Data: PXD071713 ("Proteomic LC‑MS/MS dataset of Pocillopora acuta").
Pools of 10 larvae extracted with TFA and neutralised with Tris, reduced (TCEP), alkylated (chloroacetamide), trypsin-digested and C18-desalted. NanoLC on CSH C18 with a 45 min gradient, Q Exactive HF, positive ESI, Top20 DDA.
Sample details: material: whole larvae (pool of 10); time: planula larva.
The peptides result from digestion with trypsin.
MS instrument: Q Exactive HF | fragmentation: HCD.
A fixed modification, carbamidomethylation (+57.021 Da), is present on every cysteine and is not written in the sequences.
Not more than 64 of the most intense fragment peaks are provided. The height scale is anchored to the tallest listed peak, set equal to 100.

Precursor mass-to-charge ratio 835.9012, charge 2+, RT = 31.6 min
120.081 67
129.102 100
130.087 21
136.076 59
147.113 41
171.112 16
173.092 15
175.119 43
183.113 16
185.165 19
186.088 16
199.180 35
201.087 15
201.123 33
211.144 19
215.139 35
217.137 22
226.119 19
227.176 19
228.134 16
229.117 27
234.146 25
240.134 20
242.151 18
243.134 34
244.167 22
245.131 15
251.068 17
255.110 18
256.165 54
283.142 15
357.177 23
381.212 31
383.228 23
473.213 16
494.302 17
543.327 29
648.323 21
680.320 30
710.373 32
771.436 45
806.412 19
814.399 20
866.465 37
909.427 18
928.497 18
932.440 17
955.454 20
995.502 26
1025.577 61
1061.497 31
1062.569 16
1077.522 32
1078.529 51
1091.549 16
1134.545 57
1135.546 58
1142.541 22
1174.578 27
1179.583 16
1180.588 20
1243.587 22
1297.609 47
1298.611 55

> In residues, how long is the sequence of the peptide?
The peptide has 15 residues.

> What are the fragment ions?
  120.081 imm F
  129.102 y1-H2O
  130.087 y1-NH3
  147.113 y1
  215.139 a2
  234.146 y2
  243.134 b2
  357.177 b3
  381.212 y3
  494.302 y4
  710.373 y6
  866.465 y8
  995.502 y9
  1142.541 y10
  1179.583 y11-CH4SO
  1180.588 y11-CH4SO isotope
  1243.587 y11
  1297.609 y12-NH3
  1298.611 y12-NH3 isotope

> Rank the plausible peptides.
LENATM[Oxidation]EGVSEIFSK [almost certain, 99%]

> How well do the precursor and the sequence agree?
The m/z should be 835.9007 in theory, so the error is +0.6 ppm.